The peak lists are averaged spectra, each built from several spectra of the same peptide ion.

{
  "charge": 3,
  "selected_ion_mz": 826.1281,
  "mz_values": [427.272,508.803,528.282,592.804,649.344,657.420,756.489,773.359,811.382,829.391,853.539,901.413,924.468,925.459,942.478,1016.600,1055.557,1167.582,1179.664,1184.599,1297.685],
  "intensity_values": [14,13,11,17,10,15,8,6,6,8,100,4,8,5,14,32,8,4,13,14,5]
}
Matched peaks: 657.420 = y7; 756.489 = y8 +V; 853.539 = y9 +P; 427.272 = y9²⁺; 1016.600 = y10 +Y; 508.803 = y10²⁺; 1179.664 = y11 +Y; 829.391 = b8; 942.478 = b9 +L; 1055.557 = b10 +L; 1184.599 = b11 +E; 1297.685 = b12 +L; 811.382 = b8-H2O; 924.468 = b9-H2O; 925.459 = b9-NH3; 1167.582 = b11-NH3
What it could be:
- AVIQDTNSLLELYYPVGGLLGIK - 90%
Modifications: none | Explained intensity: 85% | Cleavages seen: 9 of 22 | Residues the ladder does not order: A1-S8, G17-K23

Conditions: The sample under study is from Zea mays. The method of fragmentation was CID.